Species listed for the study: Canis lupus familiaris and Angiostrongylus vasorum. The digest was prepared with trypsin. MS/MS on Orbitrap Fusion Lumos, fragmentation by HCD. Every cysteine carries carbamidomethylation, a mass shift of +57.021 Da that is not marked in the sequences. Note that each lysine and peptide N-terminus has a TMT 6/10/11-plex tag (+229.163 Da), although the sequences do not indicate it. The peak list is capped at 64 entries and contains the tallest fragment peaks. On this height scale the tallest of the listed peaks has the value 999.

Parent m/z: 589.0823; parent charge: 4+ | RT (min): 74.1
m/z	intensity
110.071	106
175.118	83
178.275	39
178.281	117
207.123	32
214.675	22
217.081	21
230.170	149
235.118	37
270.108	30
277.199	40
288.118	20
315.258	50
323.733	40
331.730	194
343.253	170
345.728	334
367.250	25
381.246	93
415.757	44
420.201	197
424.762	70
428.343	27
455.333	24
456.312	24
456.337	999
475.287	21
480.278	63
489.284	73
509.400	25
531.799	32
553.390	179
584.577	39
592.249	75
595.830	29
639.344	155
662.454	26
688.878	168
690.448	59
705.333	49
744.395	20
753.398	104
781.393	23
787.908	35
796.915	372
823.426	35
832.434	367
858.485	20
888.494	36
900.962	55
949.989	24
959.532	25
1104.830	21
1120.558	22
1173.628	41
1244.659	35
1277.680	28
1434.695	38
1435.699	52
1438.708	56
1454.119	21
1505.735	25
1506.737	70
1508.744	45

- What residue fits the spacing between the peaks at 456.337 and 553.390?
  Here the gap is 97.053, a match for proline (P) with its residue mass of 97.053.

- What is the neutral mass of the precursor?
  2352.300 Da, from (m/z − 1.00728) × 4.

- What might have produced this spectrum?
  LLPHASEVSQKIGDNMR [0.99]

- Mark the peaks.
  * 110.071 = immonium H
* 175.118 = y1
* 207.123 = PH-CO internal
* 217.081 = SE internal
* 230.170 = intact tag
* 235.118 = PH internal
* 288.118 = y5-NH3^2+
* 315.258 = a1
* 343.253 = b1
* 345.728 = b4^2+
* 381.246 = b5^2+
* 415.757 = b6-H2O^2+
* 420.201 = y3
* 424.762 = b6^2+
* 428.343 = a2
* 456.337 = b2
* 480.278 = b7-H2O^2+
* 489.284 = b7^2+
* 531.799 = y7^2+
* 553.390 = b3
* 584.577 = precursor-H2O^4+
* 592.249 = y5
* 595.830 = y8^2+
* 639.344 = y9^2+
* 662.454 = a4
* 688.878 = y10^2+
* 690.448 = b4
* 705.333 = y6
* 744.395 = y11-H2O^2+
* 753.398 = y11^2+
* 787.908 = y12-H2O^2+
* 796.915 = y12^2+
* 823.426 = y13-H2O^2+
* 832.434 = y13^2+
* 900.962 = y14^2+
* 1173.628 = y8-NH3
* 1277.680 = y9

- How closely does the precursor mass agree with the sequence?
  The calculated value is m/z 589.0820, and the resulting error is +0.5 ppm.

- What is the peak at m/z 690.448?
  The peak at m/z 690.448 is assigned to b4, which represents the first 4 residues (LLPH), charge 1+.

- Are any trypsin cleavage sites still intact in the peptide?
  Missed cleavage count: 1; located after K11.